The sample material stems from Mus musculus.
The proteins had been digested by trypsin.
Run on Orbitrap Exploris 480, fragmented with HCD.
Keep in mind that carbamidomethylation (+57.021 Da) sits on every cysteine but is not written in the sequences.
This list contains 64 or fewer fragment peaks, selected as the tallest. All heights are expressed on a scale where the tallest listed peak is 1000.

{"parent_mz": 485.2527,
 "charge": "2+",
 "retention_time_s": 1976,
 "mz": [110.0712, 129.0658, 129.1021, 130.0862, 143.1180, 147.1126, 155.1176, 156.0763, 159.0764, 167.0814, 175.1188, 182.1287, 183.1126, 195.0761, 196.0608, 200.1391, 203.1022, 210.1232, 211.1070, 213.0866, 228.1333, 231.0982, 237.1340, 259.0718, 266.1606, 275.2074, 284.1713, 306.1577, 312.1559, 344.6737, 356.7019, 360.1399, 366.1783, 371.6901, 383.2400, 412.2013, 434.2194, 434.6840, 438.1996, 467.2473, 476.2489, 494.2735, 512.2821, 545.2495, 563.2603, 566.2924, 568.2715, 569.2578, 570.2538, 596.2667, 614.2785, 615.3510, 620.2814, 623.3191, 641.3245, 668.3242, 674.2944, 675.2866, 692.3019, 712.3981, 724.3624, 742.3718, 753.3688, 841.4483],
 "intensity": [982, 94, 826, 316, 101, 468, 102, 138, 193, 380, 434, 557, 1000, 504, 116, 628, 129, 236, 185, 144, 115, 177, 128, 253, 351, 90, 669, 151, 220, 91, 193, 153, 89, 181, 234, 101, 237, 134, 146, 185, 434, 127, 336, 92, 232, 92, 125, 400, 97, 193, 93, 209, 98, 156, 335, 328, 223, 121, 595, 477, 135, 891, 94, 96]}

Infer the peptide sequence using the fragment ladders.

The uncharged mass of the precursor at m/z 485.2527 (2+) is 968.491 Da.

From a start of water plus a proton (19.018), the y ions read from the C-terminal end:
y1 147.1126: +128.0948 = K
y2 284.1713: +137.0587 = H
y3 383.2400: +99.0687 = V
y4 512.2821: +129.0421 = E
y5 641.3245: +129.0424 = E
y6 742.3718: +101.0473 = T
y7 841.4483: +99.0765 = V
Remainder from the last y ion to MH+: 128.05 = Q

The peptide that matches is QVTEEVHK, with a calculated mass of 968.493 Da.

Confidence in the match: very strong, 99%
Identified fragments:
110.0712  imm. H
129.1021  y1-H2O
130.0862  y1-NH3
147.1126  y1
200.1391  a2
203.1022  int(TE-CO)
210.1232  b2-H2O
211.1070  b2-NH3
213.0866  int(TE-H2O)
228.1333  b2
231.0982  int(TE)
237.1340  int(VH)
266.1606  y2-H2O
284.1713  y2
312.1559  b3-NH3
360.1399  int(TEE)
366.1783  int(EVH)
371.6901  y6++
383.2400  y3
412.2013  b7++
476.2489  prec-H2O++
494.2735  y4-H2O
512.2821  y4
569.2578  b5-H2O
623.3191  y5-H2O
641.3245  y5
668.3242  b6-H2O
724.3624  y6-H2O
742.3718  y6
841.4483  y7